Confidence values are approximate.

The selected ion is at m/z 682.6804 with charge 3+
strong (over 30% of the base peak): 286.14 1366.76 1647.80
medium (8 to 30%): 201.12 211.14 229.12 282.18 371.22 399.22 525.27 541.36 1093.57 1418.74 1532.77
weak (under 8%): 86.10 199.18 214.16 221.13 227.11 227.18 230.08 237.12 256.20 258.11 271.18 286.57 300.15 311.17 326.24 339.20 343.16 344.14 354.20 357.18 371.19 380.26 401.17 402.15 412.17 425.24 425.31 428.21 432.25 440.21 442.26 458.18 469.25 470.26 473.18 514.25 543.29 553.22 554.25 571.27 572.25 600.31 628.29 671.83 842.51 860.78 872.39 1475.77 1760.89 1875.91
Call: GLDLN(deam)GGPEVPGGPEDPLRR [fairly confident, 90%]
Mods: deamidation on N5 | Molecular formula: C87H140N26O31 | Theoretical neutral mass: 2045.0178 Da | Error: +0.8 ppm | Backbone bonds with an ion: 9 of 19 | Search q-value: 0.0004 | Taxon: Felis catus | Stretches of unproven order: G1-L2, P8-V10, P11-G12, G13-D16, P17-R20
Peak identities:
86.10,Imm-L/I
201.12,int. LD-28
211.14,int. PL
229.12,int. LD
230.08,int. N(deam)GG
271.18,y4(2+)
286.14,b3
343.16,int. LN(deam)GG
344.14,int. DLN(deam)
399.22,b4
401.17,int. DLN(deam)G
470.26,y8(2+)
514.25,b5
541.36,y4
553.22,int. PGGPED
554.25,b6-17
571.27,b6
628.29,b7
1093.57,y10
1418.74,y13
1475.77,y14
1532.77,y15
1647.80,y16
1760.89,y17
1875.91,y18

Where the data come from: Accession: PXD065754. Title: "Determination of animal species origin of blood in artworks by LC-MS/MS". Experimental condition: extract: tryptic peptide digest. Digestion was done with trypsin. The mass spectrometer used for acquisition was timsTOF HT.